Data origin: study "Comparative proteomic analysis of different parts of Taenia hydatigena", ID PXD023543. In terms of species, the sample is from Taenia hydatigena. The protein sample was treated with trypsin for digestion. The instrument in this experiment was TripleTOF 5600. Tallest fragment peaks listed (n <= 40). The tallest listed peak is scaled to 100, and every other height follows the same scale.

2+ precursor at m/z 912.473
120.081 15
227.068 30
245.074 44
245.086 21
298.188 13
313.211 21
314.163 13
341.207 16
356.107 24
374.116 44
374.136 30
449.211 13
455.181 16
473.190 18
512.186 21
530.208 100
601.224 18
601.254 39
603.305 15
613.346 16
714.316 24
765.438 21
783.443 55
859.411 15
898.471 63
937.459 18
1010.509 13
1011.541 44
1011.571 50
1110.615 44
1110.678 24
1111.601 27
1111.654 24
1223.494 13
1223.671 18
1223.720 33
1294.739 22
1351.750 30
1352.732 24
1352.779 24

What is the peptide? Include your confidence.
(+42.01)-SDEVGAIVLDLGSHTLR - 0.99

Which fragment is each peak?
y5 at 613.346, y7 at 783.443, y8 at 898.471, y9 at 1011.571, y10 at 1110.615, y11 at 1223.720, y12 at 1294.739, y13 at 1351.750, b2 at 245.074, b3 at 374.116, b4 at 473.190, b5 at 530.208, b6 at 601.254, y7-H2O at 765.438, b2-H2O at 227.068, b3-H2O at 356.107, b4-H2O at 455.181

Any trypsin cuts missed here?
No missed sites.

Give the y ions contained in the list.
y5, y7, y8, y9, y10, y11, y12 and y13.